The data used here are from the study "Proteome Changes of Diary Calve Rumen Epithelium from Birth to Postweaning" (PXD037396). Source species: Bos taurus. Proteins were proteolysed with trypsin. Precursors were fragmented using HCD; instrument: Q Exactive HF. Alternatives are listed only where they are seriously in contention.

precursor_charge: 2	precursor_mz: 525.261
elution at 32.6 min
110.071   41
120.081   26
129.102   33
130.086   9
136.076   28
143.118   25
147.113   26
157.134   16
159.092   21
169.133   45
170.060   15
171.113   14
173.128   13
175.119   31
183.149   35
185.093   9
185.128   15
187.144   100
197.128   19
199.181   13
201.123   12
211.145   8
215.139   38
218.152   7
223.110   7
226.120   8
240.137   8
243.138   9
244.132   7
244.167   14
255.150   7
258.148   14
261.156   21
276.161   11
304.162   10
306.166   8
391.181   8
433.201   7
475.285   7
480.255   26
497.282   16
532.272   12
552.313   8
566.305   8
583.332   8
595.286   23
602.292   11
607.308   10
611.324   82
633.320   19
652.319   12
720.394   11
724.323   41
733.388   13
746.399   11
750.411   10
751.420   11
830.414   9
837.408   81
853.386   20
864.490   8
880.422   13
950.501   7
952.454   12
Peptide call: PVSDFLDEK, 0.70
Peak labels:
ion	m/z
y(1)	147.113
y(2)	276.161
y(3)	391.181
y(7)	853.386
y(8)	952.454
b(2)	197.128
y(1)-H2O	129.102
y(1)-NH3	130.086
y(2)-H2O	258.148
y(5)-H2O	633.320
a(2)	169.133
imm(F)	120.081